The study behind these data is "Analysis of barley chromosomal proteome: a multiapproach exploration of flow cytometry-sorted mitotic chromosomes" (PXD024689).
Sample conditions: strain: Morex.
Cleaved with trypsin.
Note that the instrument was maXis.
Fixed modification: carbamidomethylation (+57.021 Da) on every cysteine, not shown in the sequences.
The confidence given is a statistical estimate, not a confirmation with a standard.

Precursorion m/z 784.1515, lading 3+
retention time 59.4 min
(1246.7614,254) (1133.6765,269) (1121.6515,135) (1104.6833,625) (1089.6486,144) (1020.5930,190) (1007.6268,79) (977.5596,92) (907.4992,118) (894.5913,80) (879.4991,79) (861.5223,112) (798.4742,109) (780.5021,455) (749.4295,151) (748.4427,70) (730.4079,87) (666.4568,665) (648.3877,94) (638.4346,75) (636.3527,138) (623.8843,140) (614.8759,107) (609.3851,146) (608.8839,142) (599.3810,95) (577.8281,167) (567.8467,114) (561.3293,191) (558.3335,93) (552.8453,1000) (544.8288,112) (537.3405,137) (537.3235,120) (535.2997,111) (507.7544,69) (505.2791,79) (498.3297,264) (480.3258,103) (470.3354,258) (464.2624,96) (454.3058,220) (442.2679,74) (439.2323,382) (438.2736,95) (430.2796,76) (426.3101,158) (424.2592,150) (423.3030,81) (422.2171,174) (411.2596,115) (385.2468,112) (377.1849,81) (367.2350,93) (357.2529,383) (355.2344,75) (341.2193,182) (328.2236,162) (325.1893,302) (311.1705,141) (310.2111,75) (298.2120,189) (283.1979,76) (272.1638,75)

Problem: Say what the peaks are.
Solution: 357.2529 y3 | 470.3354 y4 | 666.4568 y6 | 780.5021 y7 | 1007.6268 y9 | 1104.6833 y10 | 552.8453 y10++ | 609.3851 y11++ | 328.2236 b3 | 385.2468 b4 | 498.3297 b5 | 599.3810 b6 | 1133.6765 b12 | 1246.7614 b13 | 623.8843 b13++ | 310.2111 b3-H2O | 367.2350 b4-H2O | 480.3258 b5-H2O | 558.3335 b12-H2O++ | 614.8759 b13-H2O++ | 272.1638 int. LTG | 311.1705 int. NPV | 325.1893 int. IPN | 424.2592 int. VIPN | 438.2736 int. IPNI | 439.2323 int. PNIN

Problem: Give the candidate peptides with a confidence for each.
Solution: LLTGITIAHGGVIPNINPVLLPK
Reliability: confident

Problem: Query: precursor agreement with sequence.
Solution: From the calculated m/z, 784.1455, an error of +7.6 ppm follows.

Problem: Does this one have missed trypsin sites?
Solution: None present.